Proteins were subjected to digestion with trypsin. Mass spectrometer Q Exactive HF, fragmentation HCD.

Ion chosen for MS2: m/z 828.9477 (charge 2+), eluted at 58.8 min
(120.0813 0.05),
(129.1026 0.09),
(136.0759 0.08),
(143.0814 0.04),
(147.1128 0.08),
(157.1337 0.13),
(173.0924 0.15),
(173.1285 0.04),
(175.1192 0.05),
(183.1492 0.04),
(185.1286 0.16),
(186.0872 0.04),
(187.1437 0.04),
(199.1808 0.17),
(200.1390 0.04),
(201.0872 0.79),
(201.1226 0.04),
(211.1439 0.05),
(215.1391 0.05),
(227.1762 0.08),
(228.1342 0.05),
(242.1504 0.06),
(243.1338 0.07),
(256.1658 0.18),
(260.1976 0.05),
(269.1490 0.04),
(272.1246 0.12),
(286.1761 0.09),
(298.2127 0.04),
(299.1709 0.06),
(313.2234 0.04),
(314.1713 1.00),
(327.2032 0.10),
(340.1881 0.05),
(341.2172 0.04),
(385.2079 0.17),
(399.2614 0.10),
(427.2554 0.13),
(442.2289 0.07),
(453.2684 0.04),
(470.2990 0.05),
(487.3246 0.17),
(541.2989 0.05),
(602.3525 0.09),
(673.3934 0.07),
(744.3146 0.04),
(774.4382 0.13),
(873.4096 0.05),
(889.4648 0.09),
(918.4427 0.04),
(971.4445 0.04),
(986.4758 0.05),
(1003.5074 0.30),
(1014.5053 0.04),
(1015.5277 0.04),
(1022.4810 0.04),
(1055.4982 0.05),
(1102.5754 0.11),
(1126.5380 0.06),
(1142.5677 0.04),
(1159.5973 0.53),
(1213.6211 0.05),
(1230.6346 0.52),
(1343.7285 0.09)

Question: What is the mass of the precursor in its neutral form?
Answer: Using (m/z − 1.00728) × 2, the mass is 1655.881 Da.

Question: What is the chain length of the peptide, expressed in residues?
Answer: 16 residues long.

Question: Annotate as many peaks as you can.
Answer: 129.1026 [y1-H2O] | 147.1128 [y1] | 157.1337 [int IA-CO] | 173.0924 [a2] | 185.1286 [int IA] | 199.1808 [int LI-CO] | 200.1390 [int NL-CO] | 201.0872 [b2] | 215.1391 [int EL-CO] | 227.1762 [int LI] | 228.1342 [int NL] | 242.1504 [int IAG] | 243.1338 [int EL] | 260.1976 [y2] | 286.1761 [a3] | 298.2127 [int LIA] | 314.1713 [b3] | 341.2172 [int NLL] | 399.2614 [a4] | 427.2554 [b4] | 470.2990 [y4-NH3] | 487.3246 [y4] | 602.3525 [y5] | 673.3934 [y6] | 774.4382 [y7] | 889.4648 [y8] | 986.4758 [y9-NH3] | 1003.5074 [y9] | 1102.5754 [y10] | 1142.5677 [y11-NH3] | 1159.5973 [y11] | 1230.6346 [y12] | 1343.7285 [y13]

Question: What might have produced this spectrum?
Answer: AELIAGVNDTADNLLK (confidence 99%)

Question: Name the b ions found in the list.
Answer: b2, b3 and b4.